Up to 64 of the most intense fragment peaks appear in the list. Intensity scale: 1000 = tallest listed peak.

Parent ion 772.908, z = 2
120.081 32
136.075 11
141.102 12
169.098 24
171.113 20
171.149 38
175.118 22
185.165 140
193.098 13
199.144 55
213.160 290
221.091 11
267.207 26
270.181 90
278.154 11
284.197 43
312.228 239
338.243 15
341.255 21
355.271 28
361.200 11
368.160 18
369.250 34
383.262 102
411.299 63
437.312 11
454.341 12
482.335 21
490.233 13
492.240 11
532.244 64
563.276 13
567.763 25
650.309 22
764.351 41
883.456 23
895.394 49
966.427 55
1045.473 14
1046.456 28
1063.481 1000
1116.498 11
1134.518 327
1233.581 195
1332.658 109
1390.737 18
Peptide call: VIVVAPAMNSAMWR (confidence 99%)
Elemental formula: C69H113N19O17S2; Share of listed intensity explained: 87%; Bonds covered: 12 of 13; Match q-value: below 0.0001; Source protein: Flavoprotein domain-containing protein (SMACR_07817, A0A8S8ZSH6); Location: 170-183; Observed mass: 1543.801 Da; Order not fixed by the main ion series: V1-I2
Ions assigned:
ion	m/z
internal-AP-CO	141.102
internal-AP	169.098
internal-VA	171.113
internal-VV-CO	171.149
y1	175.118
a2	185.165
internal-VV	199.144
b2	213.160
internal-VVA	270.181
b3	312.228
y2	361.200
b4	411.299
a5	454.341
b5	482.335
y3	492.240
y9^2+	532.244
y4	563.276
y10^2+	567.763
y5	650.309
y6	764.351
y7	895.394
y8	966.427
y9-H2O	1045.473
y9-NH3	1046.456
y9	1063.481
y10	1134.518
y11	1233.581
y12	1332.658

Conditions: The sample originates from Sordaria macrospora. The sample: strain: R19027 (wild type); genotype: wild type; genome: PRJNA391581; material: mycelium; time: 7 days; medium: BMM liquid medium; method: trypsin digestion, pH 8. Digestion: trypsin.